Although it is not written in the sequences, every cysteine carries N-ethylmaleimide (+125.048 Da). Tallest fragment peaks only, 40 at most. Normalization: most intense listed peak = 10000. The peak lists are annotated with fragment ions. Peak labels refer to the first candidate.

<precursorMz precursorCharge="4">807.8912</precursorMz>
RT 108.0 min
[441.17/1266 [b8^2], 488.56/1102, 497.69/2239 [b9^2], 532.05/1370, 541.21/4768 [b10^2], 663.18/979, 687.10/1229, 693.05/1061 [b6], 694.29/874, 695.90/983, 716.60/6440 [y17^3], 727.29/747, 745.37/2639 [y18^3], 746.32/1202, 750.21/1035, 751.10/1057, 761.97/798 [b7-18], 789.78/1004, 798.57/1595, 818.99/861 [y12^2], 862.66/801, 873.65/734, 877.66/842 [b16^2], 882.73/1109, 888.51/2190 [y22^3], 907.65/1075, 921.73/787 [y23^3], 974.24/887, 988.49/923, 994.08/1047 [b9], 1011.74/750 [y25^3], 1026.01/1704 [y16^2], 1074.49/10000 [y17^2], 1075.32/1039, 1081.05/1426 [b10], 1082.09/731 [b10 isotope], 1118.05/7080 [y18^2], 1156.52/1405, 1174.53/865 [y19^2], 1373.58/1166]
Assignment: GHRDVQSTLSPGDQLYQVIQSWEHYRE
Confidence: fairly confident
Modified residues: none; Precursor error: -0.8 ppm; Explained intensity: 68%; Bond coverage: 10 of 26; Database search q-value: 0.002; Taxon: Mus musculus; Observed mass: 3227.536 Da; Order taken from the database: G1-H2, R3-D4, S7-T8, G12-L15, Q17-E27

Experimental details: Digestion: trypsin. Instrument and fragmentation method: Orbitrap Fusion Lumos, CID. Fragments were measured at unit resolution, so match them within 0.5 m/z.